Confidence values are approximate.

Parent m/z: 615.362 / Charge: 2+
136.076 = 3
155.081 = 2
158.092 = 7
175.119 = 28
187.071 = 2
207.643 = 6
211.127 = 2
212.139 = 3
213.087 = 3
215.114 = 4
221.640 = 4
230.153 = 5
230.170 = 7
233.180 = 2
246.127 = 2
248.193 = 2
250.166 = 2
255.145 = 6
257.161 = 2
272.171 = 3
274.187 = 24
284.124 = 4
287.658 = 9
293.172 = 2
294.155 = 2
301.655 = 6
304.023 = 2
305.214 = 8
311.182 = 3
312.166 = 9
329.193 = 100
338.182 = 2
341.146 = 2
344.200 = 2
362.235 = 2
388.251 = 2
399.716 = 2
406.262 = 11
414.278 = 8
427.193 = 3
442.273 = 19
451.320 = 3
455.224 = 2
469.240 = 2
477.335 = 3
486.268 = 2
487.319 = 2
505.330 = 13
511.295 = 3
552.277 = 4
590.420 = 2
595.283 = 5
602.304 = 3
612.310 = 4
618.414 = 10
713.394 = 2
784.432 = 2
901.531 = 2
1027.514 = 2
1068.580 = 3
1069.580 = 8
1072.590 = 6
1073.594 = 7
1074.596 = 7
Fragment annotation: 175.119 (y1 +R), 272.171 (y2 +P), 329.193 (y3 +G), 612.310 (y6 +PAD), 406.262 (b1 +[TMTpro]-T), 505.330 (b2 +V), 618.414 (b3 +L), 901.531 (b6 +PAD), 158.092 (y1-NH3), 255.145 (y2-NH3), 311.182 (y3-H2O), 312.166 (y3-NH3), 427.193 (y4-NH3), 595.283 (y6-NH3), 487.319 (b2-H2O), 477.335 (a2), 590.420 (a3), 155.081 (GP internal), 187.071 (AD internal), 284.124 (PAD internal), 341.146 (PADG internal), 305.214 (intact tag)
Match: [TMTpro]-TVLPADGPR
Probability correct: 99%
Lower-ranked matches: none
PTMs: a TMTpro tag on the N-terminus | Molecular formula: C48[13C]7H93N13[15N]2O16 | Monoisotopic mass: 1228.7100 Da | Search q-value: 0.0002

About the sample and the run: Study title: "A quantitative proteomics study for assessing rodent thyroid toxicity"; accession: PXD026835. Sample source (organism): Rattus norvegicus. Experimental condition: strain: Wistar (RjHan:WI), male; material: liver; fraction: 2. Cleaved with trypsin. Tandem mass spectra were obtained on Q Exactive HF by means of HCD fragmentation.